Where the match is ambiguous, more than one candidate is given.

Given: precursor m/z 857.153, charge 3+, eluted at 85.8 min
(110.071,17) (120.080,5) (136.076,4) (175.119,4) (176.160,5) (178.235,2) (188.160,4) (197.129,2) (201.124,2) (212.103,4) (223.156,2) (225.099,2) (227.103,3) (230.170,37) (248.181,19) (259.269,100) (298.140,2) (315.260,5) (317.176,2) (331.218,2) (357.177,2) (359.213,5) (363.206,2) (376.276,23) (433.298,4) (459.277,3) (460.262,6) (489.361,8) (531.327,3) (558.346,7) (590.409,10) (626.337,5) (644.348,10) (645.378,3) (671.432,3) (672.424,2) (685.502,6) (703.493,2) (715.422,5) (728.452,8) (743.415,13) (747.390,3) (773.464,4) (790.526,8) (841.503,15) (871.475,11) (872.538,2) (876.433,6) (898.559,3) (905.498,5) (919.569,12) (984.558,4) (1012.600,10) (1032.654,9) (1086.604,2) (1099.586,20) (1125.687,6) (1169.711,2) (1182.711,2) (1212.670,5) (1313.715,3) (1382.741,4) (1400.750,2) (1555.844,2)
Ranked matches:
* (tmt)-ETPSVQLDITSHLESITIK(tmt) - 99%
Share of listed intensity explained: 45%; Bond coverage: 17 of 18; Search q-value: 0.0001; Species: Bacillus subtilis; Neutral mass: 2568.437 Da; Stretches of unproven order: P3-S4
Marked peaks: imm(H) (110.071), tag ion (230.170), a1 (331.218), internal-QLD (357.177), b1 (359.213), y1 (376.276), b2 (460.262), y2 (489.361), y3 (590.409), b4-18 (626.337), b4 (644.348), y4 (703.493), a5 (715.422), b5 (743.415), y5 (790.526), b6 (871.475), y6 (919.569), b7 (984.558), y7 (1032.654), b8 (1099.586), y8 (1169.711), b9 (1212.670), b10 (1313.715), b11-18 (1382.741), b11 (1400.750)

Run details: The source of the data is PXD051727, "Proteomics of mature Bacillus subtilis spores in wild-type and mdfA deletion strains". The sample was sourced from Bacillus subtilis PY79. Sample conditions: strain: PY79; material: mature spores; extract: high pH reversed-phase peptide fraction; fraction: 5. Proteins were digested with trypsin. Acquisition was done on Orbitrap Fusion.